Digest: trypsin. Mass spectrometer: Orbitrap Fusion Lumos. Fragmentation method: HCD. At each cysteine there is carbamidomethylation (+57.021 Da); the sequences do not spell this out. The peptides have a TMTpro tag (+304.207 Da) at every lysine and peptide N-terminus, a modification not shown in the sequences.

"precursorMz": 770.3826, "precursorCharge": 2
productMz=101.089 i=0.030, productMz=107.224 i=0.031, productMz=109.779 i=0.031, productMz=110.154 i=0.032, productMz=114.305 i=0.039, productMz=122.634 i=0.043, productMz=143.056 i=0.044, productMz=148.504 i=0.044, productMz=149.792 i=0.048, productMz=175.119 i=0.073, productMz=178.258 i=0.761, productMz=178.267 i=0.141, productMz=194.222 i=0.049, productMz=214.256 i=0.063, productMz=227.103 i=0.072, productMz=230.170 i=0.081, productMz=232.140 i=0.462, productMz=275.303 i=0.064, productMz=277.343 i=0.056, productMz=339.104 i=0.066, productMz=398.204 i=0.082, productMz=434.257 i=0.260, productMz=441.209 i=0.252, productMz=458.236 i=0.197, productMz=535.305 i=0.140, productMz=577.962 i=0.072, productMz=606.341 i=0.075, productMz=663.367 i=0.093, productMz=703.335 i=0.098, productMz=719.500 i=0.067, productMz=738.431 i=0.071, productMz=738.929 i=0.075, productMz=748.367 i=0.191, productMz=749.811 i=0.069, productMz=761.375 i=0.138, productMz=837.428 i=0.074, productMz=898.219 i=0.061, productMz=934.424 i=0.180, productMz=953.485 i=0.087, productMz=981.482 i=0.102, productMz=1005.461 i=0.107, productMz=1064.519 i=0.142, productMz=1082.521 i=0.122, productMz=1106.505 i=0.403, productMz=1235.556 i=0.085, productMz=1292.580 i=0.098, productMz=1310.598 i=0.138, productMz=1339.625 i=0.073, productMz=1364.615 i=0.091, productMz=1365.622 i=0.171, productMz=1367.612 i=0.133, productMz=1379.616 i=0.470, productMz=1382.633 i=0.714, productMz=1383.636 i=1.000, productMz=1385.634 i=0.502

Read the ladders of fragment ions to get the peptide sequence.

With m/z 770.3826 and charge 2+, the precursor has a neutral mass of 1538.751 Da.

y series, read from the C-terminus, beginning at water plus a proton (19.018):
y1 175.119: +156.101 = R
y2 232.140: +57.021 = G
y4 458.236: +226.096 = a gap, perhaps E + P
y 703.335: +245.099 = a gap, perhaps M + N
y 934.424: +231.089 = a gap (residues unknown)
y 1005.461: +71.037 = A
y 1106.505: +101.044 = T
Last y -> MH+ (whole peptide): 433.25 = E with the terminal +304.21

For the b series, read from the N-terminus and start from a proton (1.007):
b1 434.257: +433.250 = E with the terminal +304.21
b2 535.305: +101.048 = T
b3 606.341: +71.036 = A
b4 663.367: +57.026 = G
b6 837.428: +174.061 = a gap consistent with S + S
b8 981.482: +144.054 = a gap, perhaps G + S
b9 1082.521: +101.039 = T

Sequence with mass gaps: ETAG{174.061}{144.054}T{226.096}GR.

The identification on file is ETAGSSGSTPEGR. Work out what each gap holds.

174.061 Da is SS, whose residues add up to 174.064.
144.054 Da is GS, whose residues add up to 144.053.
226.096 Da is PE, whose residues add up to 226.095.
Whole peptide: calculated 1538.750 Da, measured 1538.751.

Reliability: 0.99
Ions assigned: 175.119 is y1; 232.140 is y2; 434.257 is b1; 441.209 is y4-NH3; 458.236 is y4; 535.305 is b2; 606.341 is b3; 663.367 is b4; 703.335 is y7; 761.375 is prec-H2O++; 837.428 is b6; 934.424 is y10; 953.485 is a8; 981.482 is b8; 1005.461 is y11; 1064.519 is b9-H2O; 1082.521 is b9; 1106.505 is y12